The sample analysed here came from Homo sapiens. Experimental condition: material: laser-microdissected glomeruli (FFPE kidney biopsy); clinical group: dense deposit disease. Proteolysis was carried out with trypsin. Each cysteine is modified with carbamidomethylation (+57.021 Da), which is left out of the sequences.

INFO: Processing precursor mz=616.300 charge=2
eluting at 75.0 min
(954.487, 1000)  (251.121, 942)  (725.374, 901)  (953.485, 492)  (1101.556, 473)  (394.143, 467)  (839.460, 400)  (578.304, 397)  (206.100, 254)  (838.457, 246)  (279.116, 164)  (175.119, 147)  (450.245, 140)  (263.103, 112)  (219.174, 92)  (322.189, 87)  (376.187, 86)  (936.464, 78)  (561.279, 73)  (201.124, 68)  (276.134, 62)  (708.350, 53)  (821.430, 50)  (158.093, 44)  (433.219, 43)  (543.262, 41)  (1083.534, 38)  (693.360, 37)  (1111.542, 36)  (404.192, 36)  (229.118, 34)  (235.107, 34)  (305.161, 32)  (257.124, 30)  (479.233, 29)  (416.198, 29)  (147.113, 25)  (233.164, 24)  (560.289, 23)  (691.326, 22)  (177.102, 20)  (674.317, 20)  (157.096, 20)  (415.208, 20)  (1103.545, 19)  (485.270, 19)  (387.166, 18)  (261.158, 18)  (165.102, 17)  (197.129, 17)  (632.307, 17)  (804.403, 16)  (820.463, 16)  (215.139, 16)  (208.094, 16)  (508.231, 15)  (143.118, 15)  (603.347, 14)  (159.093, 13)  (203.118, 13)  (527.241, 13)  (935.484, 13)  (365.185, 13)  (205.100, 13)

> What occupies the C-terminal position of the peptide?
It is arginine (R).

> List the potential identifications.
MFDLFQQFR
Certainty: confident, 99%

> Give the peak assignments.
175.12 is y1, 322.19 is y2, 450.25 is y3, 578.30 is y4, 725.37 is y5, 838.46 is y6, 953.49 is y7, 279.12 is b2, 394.14 is b3, 158.09 is y1-NH3, 305.16 is y2-NH3, 433.22 is y3-NH3, 561.28 is y4-NH3, 708.35 is y5-NH3, 821.43 is y6-NH3, 936.46 is y7-NH3, 1083.53 is y8-NH3, 251.12 is a2, 201.12 is internal DL-CO, 229.12 is internal DL, 233.16 is internal LF-CO, 235.11 is internal FD-CO, 257.12 is internal QQ, 261.16 is internal LF, 263.10 is internal FD, 276.13 is internal FQ, 376.19 is internal FDL, 404.19 is internal FQQ

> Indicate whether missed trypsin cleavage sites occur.
Zero missed sites.